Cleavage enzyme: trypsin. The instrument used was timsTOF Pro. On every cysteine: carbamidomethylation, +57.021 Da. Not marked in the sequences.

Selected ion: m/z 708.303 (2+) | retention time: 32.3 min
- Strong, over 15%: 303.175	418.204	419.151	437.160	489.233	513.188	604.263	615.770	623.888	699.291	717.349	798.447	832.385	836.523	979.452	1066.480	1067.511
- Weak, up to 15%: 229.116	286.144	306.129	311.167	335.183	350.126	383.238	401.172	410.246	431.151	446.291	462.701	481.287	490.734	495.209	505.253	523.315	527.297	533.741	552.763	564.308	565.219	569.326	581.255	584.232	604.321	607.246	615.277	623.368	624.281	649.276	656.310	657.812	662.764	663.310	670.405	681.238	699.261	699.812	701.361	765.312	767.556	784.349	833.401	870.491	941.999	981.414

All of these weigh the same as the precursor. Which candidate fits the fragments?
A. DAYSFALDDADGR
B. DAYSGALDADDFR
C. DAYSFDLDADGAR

DAYSFDLDADGAR, labeled C.

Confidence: 0.99
Peak annotations:
- 1066.480: y10
- 604.263: y6
- 979.452: y9
- 717.349: y7
- 832.385: y8
- 489.233: y5
- 419.151: b4-H2O
- 437.160: b4
- 303.175: y3
- 418.204: y4
- 699.291: precursor-H2O 2+
- 615.277: y11 2+
- 401.172: y4-NH3
- 533.741: y10 2+
- 584.232: b5
- 229.116: internal DL
- 699.261: b6